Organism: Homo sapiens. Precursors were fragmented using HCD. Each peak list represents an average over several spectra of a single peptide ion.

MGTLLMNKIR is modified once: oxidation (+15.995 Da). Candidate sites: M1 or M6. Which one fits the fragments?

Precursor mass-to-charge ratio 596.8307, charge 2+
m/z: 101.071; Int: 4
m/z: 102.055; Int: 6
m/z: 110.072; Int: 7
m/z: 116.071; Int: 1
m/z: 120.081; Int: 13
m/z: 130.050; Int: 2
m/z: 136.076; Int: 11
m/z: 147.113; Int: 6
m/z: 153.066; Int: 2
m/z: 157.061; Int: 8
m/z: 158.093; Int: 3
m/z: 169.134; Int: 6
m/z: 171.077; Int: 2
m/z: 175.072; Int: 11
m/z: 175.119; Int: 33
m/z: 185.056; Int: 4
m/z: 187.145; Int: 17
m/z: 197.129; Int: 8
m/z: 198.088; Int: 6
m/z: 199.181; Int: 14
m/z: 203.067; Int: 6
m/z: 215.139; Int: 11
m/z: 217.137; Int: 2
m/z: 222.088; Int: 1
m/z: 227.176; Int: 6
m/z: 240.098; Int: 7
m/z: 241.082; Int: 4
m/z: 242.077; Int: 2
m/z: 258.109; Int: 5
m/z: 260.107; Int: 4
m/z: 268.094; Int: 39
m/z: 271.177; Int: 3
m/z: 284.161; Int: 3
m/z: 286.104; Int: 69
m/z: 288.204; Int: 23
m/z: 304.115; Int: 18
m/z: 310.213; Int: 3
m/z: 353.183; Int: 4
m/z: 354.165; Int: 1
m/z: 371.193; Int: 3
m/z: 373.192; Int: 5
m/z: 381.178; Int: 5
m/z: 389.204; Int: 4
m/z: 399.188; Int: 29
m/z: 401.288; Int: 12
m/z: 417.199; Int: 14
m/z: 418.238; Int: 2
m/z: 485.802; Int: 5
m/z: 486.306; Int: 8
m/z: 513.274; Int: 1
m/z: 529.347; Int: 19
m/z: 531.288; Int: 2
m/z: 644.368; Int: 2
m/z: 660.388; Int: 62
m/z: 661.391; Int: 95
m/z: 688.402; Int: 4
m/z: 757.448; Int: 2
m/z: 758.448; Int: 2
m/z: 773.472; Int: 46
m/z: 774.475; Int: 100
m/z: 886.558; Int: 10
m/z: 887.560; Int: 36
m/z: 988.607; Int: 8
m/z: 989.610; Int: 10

The modified residue is M1: M[+15.9949]GTLLMNKIR. Putting the modification on M1 matches y5+ at 661.391, y6+ at 774.475 and y7+ at 887.560; putting it on M6 does not.

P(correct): 99%
Peaks accounted for: [(158.093, "y1-NH3+"), (175.119, "y1+"), (271.177, "y2-NH3+"), (288.204, "y2+"), (485.802, "y8-H2O++"), (644.368, "y5-NH3+"), (661.391, "y5+"), (757.448, "y6-NH3+"), (774.475, "y6+"), (887.560, "y7+"), (988.607, "y8+")]